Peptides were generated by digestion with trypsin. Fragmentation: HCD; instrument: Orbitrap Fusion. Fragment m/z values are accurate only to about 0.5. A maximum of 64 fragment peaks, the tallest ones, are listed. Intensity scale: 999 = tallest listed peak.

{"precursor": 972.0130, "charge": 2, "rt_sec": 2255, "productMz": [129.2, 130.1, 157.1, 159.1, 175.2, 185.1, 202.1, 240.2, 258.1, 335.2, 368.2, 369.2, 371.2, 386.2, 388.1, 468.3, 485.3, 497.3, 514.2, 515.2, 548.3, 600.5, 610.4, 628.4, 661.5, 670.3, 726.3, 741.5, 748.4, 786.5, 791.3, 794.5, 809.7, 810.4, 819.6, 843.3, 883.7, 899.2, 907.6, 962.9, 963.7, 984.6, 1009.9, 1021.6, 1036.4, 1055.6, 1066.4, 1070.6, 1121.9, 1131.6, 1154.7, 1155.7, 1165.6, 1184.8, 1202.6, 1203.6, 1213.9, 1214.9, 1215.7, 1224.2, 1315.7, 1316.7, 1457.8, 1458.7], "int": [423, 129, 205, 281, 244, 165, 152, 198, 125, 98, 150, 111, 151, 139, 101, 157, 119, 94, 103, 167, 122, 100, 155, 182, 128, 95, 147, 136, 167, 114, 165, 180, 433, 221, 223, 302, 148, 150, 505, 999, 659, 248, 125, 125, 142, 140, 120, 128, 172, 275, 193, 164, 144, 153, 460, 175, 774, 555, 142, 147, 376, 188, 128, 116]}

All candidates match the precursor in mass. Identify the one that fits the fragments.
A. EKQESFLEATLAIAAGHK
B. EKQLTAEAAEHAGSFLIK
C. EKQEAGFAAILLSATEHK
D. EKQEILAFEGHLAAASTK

Option: D; peptide: EKQEILAFEGHLAAASTK.

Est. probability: 99%
Peak annotations: y1-18 at 129.2; b2-18 at 240.2; b2 at 258.1; y3 at 335.2; b3-18 at 368.2; b3 at 386.2; b4-18 at 497.3; b4 at 515.2; y6 at 548.3; b5-18 at 610.4; b5 at 628.4; y7 at 661.5; b6 at 741.5; b7-18 at 794.5; y16^2 at 843.3; y17^2 at 907.6; parent-18^2 at 962.9; y10 at 984.6; b9-18 at 1070.6; y11 at 1131.6; y12 at 1202.6; y12 M+1 at 1203.6; y13 at 1315.7; y13 M+1 at 1316.7